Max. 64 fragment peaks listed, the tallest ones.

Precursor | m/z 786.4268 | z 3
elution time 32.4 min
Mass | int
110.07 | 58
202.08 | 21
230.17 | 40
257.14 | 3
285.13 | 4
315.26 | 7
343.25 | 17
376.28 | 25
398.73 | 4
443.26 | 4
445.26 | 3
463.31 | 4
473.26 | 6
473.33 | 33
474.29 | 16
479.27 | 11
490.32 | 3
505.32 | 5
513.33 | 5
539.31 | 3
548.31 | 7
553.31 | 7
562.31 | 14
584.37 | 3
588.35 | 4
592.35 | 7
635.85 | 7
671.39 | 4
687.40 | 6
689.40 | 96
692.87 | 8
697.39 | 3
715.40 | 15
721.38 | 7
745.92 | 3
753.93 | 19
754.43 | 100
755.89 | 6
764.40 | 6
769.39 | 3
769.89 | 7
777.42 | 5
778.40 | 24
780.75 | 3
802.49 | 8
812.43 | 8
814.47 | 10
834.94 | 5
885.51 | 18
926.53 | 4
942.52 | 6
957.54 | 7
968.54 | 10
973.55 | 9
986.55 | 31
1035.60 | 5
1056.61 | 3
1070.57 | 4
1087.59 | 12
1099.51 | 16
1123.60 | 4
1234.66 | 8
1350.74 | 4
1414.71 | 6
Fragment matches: {"y1 +K[+229.1629]": 376.28, "y2 +E": 505.32, "y3 +S": 592.35, "y4 +P": 689.40, "y5 +I": 802.49, "y7 +GN": 973.55, "y8 +N": 1087.59, "y9 +F": 1234.66, "b1 +[+229.1629]-I": 343.25, "b2 +M": 474.29, "b5 +PGS": 715.40, "b6 +V": 814.47, "b7 +A": 885.51, "b8 +T": 986.55, "b9 +H": 1123.60, "b9++": 562.31, "b10++ +F": 635.85, "b11++ +N": 692.87, "b12++ +G": 721.38, "b13++ +N": 778.40, "b14++ +I": 834.94, "y4-H2O": 671.39, "y8-NH3": 1070.57, "b5-H2O": 697.39, "b8-H2O": 968.54, "b9-H2O++": 553.31, "b13-H2O++": 769.39, "b13-NH3++": 769.89, "a1": 315.26, "a5": 687.40, "precursor-NH3+++": 780.75, "internal HF-CO": 257.14, "internal HF": 285.13, "imm. H": 110.07, "cleaved tag": 230.17}
Best hit: [+229.1629]-IMPGSVATHFNGNIPSEK[+229.1629] - secure
PTMs: a TMT 6/10/11-plex tag on the N-terminus and a TMT 6/10/11-plex tag on K18; Calculated mass: 2356.2615 Da; Intensity explained: 62%; Bonds covered: 15 of 17; Observed mass: 2356.259 Da; Cleavage: one end was not made by the enzyme; Stretches of unproven order: P3-S5

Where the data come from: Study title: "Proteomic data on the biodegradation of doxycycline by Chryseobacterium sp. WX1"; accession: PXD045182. The origin of the sample is Chryseobacterium sp. P567. Recorded for this sample: strain: WX1; material: cells; time: 24 h; medium: doxycycline degradation medium. Protease: trypsin. Instrument: Orbitrap Exploris 480; fragmentation: HCD.